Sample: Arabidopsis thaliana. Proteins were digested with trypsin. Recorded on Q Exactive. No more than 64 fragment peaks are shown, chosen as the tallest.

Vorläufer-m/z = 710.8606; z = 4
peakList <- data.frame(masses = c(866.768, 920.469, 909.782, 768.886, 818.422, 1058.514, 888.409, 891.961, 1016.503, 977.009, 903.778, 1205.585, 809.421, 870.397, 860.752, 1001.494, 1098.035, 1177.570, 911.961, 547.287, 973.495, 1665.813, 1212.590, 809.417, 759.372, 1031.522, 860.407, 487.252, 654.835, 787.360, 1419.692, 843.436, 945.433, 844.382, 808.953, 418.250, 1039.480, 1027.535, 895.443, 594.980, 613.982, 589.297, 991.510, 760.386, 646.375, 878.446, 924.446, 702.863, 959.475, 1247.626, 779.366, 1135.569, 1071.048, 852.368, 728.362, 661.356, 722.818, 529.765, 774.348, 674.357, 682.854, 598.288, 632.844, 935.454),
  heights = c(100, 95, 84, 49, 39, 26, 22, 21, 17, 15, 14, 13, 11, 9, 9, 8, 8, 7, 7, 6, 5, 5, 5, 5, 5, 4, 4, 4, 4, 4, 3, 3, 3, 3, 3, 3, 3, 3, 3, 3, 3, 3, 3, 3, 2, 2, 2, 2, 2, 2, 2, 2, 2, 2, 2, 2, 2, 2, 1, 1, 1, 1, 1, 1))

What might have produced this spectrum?
LEGDRESTLGFVDLLRDDYVEKDR (confident)

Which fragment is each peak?
547.287 -> y4, 809.417 -> y6, 924.446 -> y7, 1039.480 -> y8, 598.288 -> y9++, 654.835 -> y10++, 768.886 -> y12++, 818.422 -> y13++, 891.961 -> y14++, 594.980 -> y14+++, 920.469 -> y15++, 613.982 -> y15+++, 977.009 -> y16++, 1027.535 -> y17++, 1071.048 -> y18++, 1135.569 -> y19++, 866.768 -> y22+++, 909.782 -> y23+++, 787.360 -> b7, 888.409 -> b8, 1001.494 -> b9, 1058.514 -> b10, 529.765 -> b10++, 1205.585 -> b11, 1419.692 -> b13, 1016.503 -> b18++, 1098.035 -> b19++, 1177.570 -> y9-H2O, 702.863 -> y11-NH3++, 911.961 -> y15-NH3++, 870.397 -> b8-H2O, 973.495 -> a9

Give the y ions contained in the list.
y4, y6, y7, y8, y9, y10, y12, y13, y14, y15, y16, y17, y18, y19, y22 and y23.

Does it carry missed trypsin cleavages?
Yes: after R5, R16 and K22 (3 in all).

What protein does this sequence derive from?
Ribulose bisphosphate carboxylase large chain (rbcL, O03042), residues 335 to 358.

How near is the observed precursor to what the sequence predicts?
We calculate m/z 710.8570, so the error is +5.1 ppm.